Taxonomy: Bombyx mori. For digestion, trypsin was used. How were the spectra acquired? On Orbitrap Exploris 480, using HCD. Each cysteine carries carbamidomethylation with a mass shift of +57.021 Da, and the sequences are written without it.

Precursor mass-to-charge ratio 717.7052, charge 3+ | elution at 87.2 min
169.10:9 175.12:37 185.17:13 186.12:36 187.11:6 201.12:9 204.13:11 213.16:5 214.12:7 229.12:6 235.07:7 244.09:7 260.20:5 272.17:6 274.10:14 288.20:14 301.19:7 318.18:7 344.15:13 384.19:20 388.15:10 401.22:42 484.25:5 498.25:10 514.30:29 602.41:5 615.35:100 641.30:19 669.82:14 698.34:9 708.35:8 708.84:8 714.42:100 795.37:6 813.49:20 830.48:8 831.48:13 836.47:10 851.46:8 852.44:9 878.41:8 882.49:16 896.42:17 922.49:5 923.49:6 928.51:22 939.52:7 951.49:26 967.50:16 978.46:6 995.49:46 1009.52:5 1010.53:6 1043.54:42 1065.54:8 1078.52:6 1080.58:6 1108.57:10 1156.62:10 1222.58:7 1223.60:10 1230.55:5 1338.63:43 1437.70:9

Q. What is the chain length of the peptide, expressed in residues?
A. It has 20 residues.

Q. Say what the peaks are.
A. 175.12: y1; 401.22: y3; 514.30: y4; 615.35: y5; 714.42: y6; 813.49: y7; 928.51: y8; 1043.54: y9; 1156.62: y10; 882.49: y16^2+; 939.52: y17^2+; 274.10: b3; 388.15: b4; 641.30: b6; 795.37: b8; 896.42: b9; 995.49: b10; 498.25: b10^2+; 1108.57: b11; 1223.60: b12; 1338.63: b13; 669.82: b13^2+; 1437.70: b14; 384.19: y3-NH3; 878.41: b9-H2O; 978.46: b10-NH3; 967.50: a10; 1080.58: a11; 185.17: internal-VI-CO; 201.12: internal-TV; 213.16: internal-VI; 229.12: internal-ID; 244.09: internal-EN; 344.15: internal-IDD

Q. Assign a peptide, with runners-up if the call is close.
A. SGENPRPGTVIDDVVTLPER
Posterior probability: 99%